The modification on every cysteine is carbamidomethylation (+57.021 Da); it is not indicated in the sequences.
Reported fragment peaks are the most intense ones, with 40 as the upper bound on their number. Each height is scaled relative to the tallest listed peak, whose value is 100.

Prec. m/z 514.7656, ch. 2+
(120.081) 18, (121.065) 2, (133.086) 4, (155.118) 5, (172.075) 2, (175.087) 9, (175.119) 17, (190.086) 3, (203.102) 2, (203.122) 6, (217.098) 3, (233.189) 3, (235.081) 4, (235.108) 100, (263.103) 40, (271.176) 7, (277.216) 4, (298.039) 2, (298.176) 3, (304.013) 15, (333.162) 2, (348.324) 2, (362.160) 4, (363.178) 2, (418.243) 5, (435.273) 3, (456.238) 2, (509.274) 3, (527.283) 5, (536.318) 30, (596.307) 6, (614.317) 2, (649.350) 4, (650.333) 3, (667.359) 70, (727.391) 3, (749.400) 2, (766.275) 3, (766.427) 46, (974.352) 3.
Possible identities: {"DFVMTFLR": "confident"}
Modifications: none; Theoretical neutral mass: 1027.5161 Da; Bonds covered: 5 of 7; Protein: Ribose-5-phosphate isomerase B (rpiB, A0AAI8MLS2); Residues: 22-29; Species: Helicobacter cinaedi; Measured neutral mass: 1027.517 Da
Fragment annotation:
175.119,y(1)
435.273,y(3)
536.318,y(4)
667.359,y(5)
766.427,y(6)
263.103,b(2)
271.176,y(2)-17
418.243,y(3)-17
649.350,y(5)-18
650.333,y(5)-17
749.400,y(6)-17
235.108,a(2)
120.081,immonium F

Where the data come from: This one is from Helicobacter cinaedi CCUG 18818 = ATCC BAA-847. Recorded for this sample: strain: ATCC BAA-847. The enzyme used for digestion was trypsin. Mass spectrometer used: Q Exactive HF.